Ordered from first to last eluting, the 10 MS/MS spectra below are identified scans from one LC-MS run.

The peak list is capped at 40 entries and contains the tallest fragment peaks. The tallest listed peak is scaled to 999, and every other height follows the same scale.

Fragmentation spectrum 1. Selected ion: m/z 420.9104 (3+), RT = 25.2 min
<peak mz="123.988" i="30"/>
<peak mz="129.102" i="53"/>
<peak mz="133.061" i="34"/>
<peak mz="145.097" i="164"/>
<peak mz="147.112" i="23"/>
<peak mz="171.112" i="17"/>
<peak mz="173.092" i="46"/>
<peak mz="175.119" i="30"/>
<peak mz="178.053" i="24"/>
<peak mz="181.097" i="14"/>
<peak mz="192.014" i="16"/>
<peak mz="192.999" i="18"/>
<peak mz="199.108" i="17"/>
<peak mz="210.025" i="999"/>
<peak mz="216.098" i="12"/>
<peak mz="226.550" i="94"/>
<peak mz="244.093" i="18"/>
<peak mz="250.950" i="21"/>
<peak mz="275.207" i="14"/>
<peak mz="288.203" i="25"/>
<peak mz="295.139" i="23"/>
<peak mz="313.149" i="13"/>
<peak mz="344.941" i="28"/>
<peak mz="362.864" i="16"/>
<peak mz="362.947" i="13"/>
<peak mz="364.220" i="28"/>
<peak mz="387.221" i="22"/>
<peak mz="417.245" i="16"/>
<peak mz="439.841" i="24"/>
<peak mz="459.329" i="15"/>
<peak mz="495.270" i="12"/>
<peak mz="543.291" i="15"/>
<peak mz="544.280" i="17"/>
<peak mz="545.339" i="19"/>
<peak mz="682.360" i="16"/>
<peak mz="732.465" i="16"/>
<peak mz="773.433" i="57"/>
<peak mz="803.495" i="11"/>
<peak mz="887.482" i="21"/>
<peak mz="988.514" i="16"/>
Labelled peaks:
y1 +K	147.112
y2 +K	275.207
y4 +AI	459.329
y7 +SSV	732.465
y8 +A	803.495
b2 +DQ	244.093
y1-H2O	129.102
a2	216.098
Leading candidate: DQLTASSVAIKK, 0.90
Bonds covered: 6 of 11
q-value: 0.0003
Protein match: Mitogen-activated protein kinase (FOMPIDRAFT_1147439, S8FCM8)
Position in protein: 38-49
Residues the ladder does not order: D1-Q2, L3-T4, S6-V8, A9-I10

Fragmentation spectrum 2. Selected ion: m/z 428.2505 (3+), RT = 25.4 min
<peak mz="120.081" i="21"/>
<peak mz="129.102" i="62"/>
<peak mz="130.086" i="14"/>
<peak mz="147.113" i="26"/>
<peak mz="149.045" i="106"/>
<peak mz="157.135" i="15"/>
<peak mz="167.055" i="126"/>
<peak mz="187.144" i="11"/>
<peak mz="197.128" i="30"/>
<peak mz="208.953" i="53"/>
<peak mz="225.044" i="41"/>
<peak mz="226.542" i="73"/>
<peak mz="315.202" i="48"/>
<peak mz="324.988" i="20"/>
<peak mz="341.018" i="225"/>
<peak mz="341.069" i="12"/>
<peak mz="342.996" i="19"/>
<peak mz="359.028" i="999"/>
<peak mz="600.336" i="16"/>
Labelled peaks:
y1 +K	147.113
y3 +PA	315.202
y6 +GID	600.336
y1-H2O	129.102
y1-NH3	130.086
a2	157.135
Leading candidate: IAEKQLGIDPAK, 0.90
Bonds covered: 3 of 11
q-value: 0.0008
Protein match: acetyl-CoA C-acetyltransferase (FOMPIDRAFT_1025840, S8DPX5)
Position in protein: 350-361
Residues the ladder does not order: I1-L6, G7-D9, P10-A11

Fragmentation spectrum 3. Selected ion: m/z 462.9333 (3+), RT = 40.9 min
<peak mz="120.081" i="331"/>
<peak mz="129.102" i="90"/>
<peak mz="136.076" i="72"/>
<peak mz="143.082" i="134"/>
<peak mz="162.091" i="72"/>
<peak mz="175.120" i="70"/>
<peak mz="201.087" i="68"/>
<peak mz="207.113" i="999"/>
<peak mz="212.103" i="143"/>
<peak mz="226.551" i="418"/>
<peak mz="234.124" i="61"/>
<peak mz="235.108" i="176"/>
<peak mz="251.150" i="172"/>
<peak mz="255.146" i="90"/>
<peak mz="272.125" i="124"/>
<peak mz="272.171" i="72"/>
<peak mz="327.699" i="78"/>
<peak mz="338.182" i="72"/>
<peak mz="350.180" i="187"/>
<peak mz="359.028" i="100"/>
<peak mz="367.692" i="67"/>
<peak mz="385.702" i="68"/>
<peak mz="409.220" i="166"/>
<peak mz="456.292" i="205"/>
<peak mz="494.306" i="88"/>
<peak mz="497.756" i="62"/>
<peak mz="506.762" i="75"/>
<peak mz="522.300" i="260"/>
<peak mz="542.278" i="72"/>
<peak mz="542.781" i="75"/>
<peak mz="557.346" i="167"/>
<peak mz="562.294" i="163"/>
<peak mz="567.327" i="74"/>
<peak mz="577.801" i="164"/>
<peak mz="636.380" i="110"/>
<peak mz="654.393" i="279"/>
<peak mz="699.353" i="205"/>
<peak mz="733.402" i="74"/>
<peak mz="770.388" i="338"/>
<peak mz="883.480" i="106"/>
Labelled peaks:
y1 +R	175.120
y2 +P	272.171
y4 +AL	456.292
y5 +T	557.346
y6 +P	654.393
y6(2+)	327.699
b2 +LH	251.150
b3 +S	338.182
b4 +A	409.220
b5 +L	522.300
b7 +PN	733.402
y2-NH3	255.146
y6-H2O	636.380
a5	494.306
Leading candidate: LHSALPNPTALPR, 0.99
Bonds covered: 9 of 12
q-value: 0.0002
Protein match: H/ACA ribonucleoprotein complex subunit CBF5 (FOMPIDRAFT_1046070, S8EGJ8)
Position in protein: 144-156
Residues the ladder does not order: L1-H2, P6-N7, A10-L11

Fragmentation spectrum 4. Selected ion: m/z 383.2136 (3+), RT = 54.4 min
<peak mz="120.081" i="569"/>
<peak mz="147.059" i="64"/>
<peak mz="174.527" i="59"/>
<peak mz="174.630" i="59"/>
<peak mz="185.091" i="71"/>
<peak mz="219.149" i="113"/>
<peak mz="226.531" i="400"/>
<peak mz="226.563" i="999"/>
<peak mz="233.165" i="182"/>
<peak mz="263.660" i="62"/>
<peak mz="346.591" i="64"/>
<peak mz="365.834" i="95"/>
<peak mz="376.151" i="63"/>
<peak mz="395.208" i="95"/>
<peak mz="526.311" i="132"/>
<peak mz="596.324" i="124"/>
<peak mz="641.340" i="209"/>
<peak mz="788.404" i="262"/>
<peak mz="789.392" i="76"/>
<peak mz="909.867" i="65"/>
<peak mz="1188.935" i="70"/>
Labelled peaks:
y4	526.311
y4(2+)	263.660
y5 +D	641.340
y6 +F	788.404
a2	219.149
imm(F)	120.081
Leading candidate: VFIFDHTIR, 0.90
Bonds covered: 3 of 8
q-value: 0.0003
Residues the ladder does not order: V1-I3, H6-R9

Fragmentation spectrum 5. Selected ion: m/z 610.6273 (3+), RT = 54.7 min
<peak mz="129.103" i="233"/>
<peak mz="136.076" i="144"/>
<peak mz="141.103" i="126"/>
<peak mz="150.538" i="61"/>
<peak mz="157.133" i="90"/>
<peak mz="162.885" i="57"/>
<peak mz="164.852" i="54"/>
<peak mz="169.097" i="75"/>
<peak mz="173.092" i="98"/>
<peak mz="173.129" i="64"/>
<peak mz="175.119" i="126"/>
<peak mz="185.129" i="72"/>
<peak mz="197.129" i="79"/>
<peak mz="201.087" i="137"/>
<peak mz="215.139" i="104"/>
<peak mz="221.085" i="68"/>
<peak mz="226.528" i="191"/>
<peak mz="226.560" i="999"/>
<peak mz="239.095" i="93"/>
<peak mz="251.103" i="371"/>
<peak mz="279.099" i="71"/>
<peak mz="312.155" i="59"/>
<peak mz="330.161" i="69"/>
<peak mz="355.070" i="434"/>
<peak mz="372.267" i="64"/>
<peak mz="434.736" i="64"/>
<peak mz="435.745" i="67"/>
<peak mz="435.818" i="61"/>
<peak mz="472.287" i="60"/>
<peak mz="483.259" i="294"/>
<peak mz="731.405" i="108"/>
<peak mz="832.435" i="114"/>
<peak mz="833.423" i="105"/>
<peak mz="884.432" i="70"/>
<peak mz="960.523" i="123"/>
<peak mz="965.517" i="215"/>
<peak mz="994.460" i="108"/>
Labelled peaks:
y1 +R	175.119
y6	731.405
y7(2+) +H	434.736
y8 +P	965.517
y8(2+)	483.259
b2 +DY	279.099
a2	251.103
imm(Y)	136.076
Leading candidate: DYDTLAADPHNESILR, 0.90
Bonds covered: 5 of 15
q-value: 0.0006
Protein match: Choline/carnitine acyltransferase domain-containing protein (FOMPIDRAFT_1117071, S8EDA4)
Position in protein: 256-271
Residues the ladder does not order: D1-Y2, D3-D8, N11-L15

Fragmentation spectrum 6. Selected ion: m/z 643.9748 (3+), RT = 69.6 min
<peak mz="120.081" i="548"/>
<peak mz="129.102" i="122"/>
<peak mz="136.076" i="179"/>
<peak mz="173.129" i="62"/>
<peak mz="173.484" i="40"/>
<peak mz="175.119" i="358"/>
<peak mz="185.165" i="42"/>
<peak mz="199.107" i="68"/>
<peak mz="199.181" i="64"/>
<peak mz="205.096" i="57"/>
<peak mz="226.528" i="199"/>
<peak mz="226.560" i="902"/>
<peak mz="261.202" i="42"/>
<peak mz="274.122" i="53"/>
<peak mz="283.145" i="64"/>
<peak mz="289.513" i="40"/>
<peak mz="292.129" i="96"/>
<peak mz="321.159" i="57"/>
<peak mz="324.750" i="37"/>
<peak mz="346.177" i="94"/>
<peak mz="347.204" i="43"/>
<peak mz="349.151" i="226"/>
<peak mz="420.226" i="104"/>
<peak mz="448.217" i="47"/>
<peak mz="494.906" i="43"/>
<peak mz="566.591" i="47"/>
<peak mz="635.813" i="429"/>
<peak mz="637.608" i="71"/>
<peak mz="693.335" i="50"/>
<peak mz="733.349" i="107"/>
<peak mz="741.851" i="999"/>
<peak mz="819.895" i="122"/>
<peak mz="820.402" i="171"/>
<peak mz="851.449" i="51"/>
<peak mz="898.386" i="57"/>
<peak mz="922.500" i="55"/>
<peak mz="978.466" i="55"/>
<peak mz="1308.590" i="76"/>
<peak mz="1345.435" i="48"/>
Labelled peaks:
y1 +R	175.119
y10(2+)	635.813
y12(2+) +PD	741.851
y14(2+) +GV	819.895
b3 +SGF	292.129
b4 +G	349.151
b5 +V	448.217
y7-H2O	922.500
b3-H2O	274.122
a5	420.226
internal GF	205.096
imm(F)	120.081
y14(2+) iso1	820.402
Leading candidate: SGFGVPDSNEFFTRVDR, 0.90
Bonds covered: 5 of 16
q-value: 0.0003
Residues the ladder does not order: S1-F3, P6-D7, S8-D16

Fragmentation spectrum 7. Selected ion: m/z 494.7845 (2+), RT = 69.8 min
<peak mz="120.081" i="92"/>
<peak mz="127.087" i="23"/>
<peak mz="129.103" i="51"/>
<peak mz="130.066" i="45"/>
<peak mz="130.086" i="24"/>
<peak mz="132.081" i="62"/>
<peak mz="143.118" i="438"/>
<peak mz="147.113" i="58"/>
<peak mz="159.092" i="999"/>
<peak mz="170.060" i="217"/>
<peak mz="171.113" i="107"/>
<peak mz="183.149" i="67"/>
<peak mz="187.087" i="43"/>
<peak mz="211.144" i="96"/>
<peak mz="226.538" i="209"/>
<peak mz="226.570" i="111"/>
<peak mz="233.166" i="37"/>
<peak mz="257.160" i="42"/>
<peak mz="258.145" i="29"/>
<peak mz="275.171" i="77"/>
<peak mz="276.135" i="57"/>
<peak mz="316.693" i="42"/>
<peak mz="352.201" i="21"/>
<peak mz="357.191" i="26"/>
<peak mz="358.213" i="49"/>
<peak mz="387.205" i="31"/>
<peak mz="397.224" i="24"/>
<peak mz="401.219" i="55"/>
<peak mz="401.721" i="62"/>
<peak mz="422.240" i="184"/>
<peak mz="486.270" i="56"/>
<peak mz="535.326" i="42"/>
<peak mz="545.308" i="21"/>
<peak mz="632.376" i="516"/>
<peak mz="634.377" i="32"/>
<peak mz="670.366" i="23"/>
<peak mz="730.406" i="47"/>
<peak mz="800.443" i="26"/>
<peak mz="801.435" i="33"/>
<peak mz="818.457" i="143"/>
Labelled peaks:
y1 +K	147.113
y2 +Q	275.171
y3 +F	422.240
y4 +I	535.326
y5 +P	632.376
y5(2+)	316.693
y6 +W	818.457
b2 +AV	171.113
b3 +W	357.191
y1-H2O	129.103
y1-NH3	130.086
y2-H2O	257.160
y2-NH3	258.145
y6-NH3	801.435
y6-NH3(2+)	401.219
a2	143.118
precursor-NH3(2+)	486.270
internal PI-CO	183.149
internal PI	211.144
internal FQ	276.135
internal PIF	358.213
internal WPI	397.224
imm(F)	120.081
imm(W)	159.092
Leading candidate: AVWPIFQK, 0.99
Bonds covered: 6 of 7
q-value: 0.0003
Residues the ladder does not order: A1-V2

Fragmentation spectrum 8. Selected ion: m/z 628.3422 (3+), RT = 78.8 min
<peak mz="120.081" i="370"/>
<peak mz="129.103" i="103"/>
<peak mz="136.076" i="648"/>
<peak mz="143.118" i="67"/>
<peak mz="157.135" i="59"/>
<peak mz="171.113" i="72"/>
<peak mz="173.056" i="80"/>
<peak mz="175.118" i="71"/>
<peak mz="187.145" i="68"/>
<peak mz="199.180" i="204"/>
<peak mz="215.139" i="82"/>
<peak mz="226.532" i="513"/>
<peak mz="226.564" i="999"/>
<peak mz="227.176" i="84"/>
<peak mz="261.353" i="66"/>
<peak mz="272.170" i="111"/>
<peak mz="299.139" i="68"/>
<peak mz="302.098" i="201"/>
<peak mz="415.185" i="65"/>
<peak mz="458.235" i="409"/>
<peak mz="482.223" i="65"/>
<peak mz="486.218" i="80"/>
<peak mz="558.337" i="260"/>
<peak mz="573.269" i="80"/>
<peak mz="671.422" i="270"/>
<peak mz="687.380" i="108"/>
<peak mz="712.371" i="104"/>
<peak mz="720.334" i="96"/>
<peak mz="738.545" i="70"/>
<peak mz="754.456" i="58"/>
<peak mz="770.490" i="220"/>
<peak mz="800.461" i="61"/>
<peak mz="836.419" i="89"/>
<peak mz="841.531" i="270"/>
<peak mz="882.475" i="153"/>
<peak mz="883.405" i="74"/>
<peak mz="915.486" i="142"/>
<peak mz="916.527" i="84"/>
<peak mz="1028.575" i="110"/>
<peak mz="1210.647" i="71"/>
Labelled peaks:
y1 +R	175.118
y6	712.371
y8 +GI	882.475
y12	1210.647
b2 +GL	171.113
a2	143.118
imm(F)	120.081
Leading candidate: GLLNFQGTGIGIAELSHR, 0.90
Bonds covered: 5 of 17
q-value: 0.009
Residues the ladder does not order: G1-L2, L3-Q6, G7-I10, G11-I12, A13-H17
Probable second peptide in the scan: DGELAVLGVVGAR/2 at m/z 628.35, with b2 173.056, b3 302.098, b5 486.218, y6 558.337, y8 770.490

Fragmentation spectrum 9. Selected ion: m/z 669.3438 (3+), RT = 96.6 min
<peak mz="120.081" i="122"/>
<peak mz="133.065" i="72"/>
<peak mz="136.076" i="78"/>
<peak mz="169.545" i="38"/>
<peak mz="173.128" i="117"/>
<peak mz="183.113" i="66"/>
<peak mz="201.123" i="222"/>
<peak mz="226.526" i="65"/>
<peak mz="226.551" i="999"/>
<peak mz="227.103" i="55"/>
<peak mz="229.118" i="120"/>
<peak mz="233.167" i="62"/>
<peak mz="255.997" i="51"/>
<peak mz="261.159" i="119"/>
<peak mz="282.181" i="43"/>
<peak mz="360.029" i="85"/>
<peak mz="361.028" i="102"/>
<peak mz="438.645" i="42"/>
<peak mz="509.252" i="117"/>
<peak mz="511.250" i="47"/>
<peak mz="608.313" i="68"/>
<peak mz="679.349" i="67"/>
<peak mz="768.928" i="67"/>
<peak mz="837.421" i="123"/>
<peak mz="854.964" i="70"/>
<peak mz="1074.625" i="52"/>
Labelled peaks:
y5	608.313
y6 +A	679.349
y8 +SA	837.421
b2 +LF	261.159
a2	233.167
imm(F)	120.081
imm(Y)	136.076
Leading candidate: LFVPPNMADAISAAVYNGR, 0.90
Bonds covered: 4 of 18
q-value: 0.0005
Residues the ladder does not order: L1-F2, V3-I11, S12-A13, V15-R19

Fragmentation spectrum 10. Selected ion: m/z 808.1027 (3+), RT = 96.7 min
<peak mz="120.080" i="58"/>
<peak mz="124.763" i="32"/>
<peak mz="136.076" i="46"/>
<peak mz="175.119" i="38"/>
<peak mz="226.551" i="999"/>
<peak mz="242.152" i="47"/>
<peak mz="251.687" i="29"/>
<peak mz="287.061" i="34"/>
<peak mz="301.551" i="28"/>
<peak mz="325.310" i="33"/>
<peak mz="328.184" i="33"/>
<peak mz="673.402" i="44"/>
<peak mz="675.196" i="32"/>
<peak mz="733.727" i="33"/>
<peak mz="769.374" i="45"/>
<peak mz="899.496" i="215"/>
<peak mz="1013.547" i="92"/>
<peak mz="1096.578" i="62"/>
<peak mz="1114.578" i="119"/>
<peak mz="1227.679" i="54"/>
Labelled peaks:
y1 +R	175.119
y6	673.402
y8 +PE	899.496
y9 +N	1013.547
y10 +T	1114.578
y11 +I	1227.679
b2 +LQ	242.152
b7	769.374
b10 +VLD	1096.578
Leading candidate: LQQEAQAVLDVITNPEVAQSLR, 0.90
Bonds covered: 9 of 21
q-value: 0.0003
Residues the ladder does not order: L1-Q2, Q3-A7, V8-D10, P15-E16, V17-L21

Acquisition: The sample was taken from Fomitopsis pinicola. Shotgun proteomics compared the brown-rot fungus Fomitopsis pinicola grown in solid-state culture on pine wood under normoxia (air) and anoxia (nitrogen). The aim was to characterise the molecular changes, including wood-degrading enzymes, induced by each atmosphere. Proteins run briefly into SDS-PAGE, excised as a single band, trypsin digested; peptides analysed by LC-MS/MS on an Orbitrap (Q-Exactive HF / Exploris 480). The protease used was trypsin. Instrument | Orbitrap Exploris 480.